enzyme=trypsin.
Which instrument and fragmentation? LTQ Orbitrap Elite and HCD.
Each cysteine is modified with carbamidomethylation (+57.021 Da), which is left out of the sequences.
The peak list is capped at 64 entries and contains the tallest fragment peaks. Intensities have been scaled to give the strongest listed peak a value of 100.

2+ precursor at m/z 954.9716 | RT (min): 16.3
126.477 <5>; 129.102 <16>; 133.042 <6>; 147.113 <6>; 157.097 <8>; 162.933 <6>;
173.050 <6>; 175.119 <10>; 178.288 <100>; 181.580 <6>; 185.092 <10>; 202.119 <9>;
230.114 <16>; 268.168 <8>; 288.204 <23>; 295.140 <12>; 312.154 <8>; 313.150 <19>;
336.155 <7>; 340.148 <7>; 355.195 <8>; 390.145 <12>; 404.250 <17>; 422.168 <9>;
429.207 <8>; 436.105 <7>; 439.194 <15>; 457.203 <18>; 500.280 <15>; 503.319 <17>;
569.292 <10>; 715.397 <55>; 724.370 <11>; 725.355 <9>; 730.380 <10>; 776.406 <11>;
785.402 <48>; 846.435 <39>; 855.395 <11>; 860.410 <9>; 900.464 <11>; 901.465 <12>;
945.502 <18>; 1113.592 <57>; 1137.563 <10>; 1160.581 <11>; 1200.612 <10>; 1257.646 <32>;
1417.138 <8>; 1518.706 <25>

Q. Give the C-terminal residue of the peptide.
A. The residue is lysine (K).

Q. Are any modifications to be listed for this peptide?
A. Yes, the peptide is modified: cyclisation to pyroglutamate on the N-terminus.

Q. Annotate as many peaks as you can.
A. 147.113: y1 +K, 404.250: y3 +KE, 503.319: y4 +V, 715.397: y6 +PD, 846.435: y7 +M, 945.502: y8 +V, 1113.592: y10 +PA, 1200.612: y11 +S, 1257.646: y12 +G, 785.402: y15++ +PSQ, 340.148: b3 +[-17.0265]-QEV, 129.102: y1-H2O, 776.406: y15-H2O++, 312.154: a3, 295.140: int(PSQ-H2O), 313.150: int(PSQ), 355.195: int(SPAV), 457.203: int(PSQGS), 569.292: int(PDVKE)

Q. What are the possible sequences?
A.
* [-17.0265]-QEVPSQGSPAVMPDVKEK (confidence 99%)

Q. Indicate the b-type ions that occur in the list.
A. b3.

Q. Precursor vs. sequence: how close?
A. The calculated m/z equals 954.9722; accordingly, the error equals -0.6 ppm.

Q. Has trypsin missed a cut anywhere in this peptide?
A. Total missed: 1 (after K16).